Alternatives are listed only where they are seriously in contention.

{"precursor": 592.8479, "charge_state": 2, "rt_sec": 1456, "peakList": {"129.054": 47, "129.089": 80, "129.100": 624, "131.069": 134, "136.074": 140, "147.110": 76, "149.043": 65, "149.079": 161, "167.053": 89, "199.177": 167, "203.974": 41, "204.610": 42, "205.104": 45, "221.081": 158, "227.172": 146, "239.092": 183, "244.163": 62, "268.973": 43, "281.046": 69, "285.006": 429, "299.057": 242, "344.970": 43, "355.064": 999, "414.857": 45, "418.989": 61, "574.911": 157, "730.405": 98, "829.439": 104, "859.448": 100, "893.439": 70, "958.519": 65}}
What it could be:
* LLVEAESAKPK, 90%
Measured neutral mass: 1183.681 Da
Residues whose order the peaks leave open: A5-K9
Annotation:
129.100  y1-H2O+
147.110  y1+
199.177  a2+
227.172  b2+
244.163  y2+
730.405  y7+
859.448  y8+
958.519  y9+

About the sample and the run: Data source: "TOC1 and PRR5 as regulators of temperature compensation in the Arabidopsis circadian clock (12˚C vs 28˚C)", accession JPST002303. The sample is from Arabidopsis thaliana. Cleaved with trypsin. Precursors were fragmented using HCD; instrument: Orbitrap Exploris 480.